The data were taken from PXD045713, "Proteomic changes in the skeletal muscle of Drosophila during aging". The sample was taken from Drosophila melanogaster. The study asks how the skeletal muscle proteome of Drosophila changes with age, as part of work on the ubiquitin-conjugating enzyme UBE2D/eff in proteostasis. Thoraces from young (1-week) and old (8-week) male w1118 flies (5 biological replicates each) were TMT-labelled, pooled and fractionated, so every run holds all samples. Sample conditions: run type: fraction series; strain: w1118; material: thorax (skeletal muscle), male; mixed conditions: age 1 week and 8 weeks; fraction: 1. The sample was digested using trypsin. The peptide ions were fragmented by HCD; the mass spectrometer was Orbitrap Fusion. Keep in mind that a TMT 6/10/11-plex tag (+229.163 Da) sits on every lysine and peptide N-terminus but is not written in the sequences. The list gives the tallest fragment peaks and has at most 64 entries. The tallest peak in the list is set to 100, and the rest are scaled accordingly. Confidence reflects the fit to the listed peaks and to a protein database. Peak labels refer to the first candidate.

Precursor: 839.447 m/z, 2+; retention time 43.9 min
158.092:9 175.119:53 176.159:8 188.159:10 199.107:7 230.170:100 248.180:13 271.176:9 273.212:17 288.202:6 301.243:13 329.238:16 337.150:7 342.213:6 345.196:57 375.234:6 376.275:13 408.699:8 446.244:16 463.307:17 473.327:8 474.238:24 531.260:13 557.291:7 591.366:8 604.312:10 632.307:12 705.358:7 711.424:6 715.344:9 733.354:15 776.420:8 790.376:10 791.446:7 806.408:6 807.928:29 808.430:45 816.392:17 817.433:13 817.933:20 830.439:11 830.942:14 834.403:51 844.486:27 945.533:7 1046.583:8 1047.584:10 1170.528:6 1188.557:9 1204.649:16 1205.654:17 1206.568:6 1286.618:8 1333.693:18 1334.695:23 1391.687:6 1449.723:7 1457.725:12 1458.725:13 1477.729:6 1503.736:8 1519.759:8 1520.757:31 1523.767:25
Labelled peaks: 175.119 (y1 +R), 288.202 (y2 +I), 844.486 (y8), 945.533 (y9 +T), 1046.583 (y10 +T), 1204.649 (y12 +GT), 1333.693 (y13 +E), 345.196 (b1 +D), 474.238 (b2 +E), 531.260 (b3 +G), 632.307 (b4 +T), 733.354 (b5 +T), 834.403 (b6 +T), 1206.568 (b10), 158.092 (y1-NH3), 271.176 (y2-NH3), 342.213 (y3-NH3), 715.344 (b5-H2O), 816.392 (b6-H2O), 1188.557 (b10-H2O), 446.244 (a2), 604.312 (a4), 705.358 (a5), 806.408 (a6), 830.439 (parent-H2O 2+), 199.107 (int. TP), 557.291 (int. PTSSLA), 230.170 (tag ion), 830.942 (parent-H2O 2+ isotope), 1205.654 (y12 isotope), 1334.695 (y13 isotope)
Top hit: DEGTTTPTSSLAIR (0.99)
Chemical formula: C67[13C]4H121N18[15N]O27
Monoisotopic mass: 1676.8784 Da
Intensity explained: 58%
Bonds covered: 9 of 13
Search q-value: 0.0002
Source protein: GH17475p (Dmel\CG7778, Q9VLN8)
Measured neutral mass: 1676.879 Da
Residues whose order the peaks leave open: P7-S10, L11-A12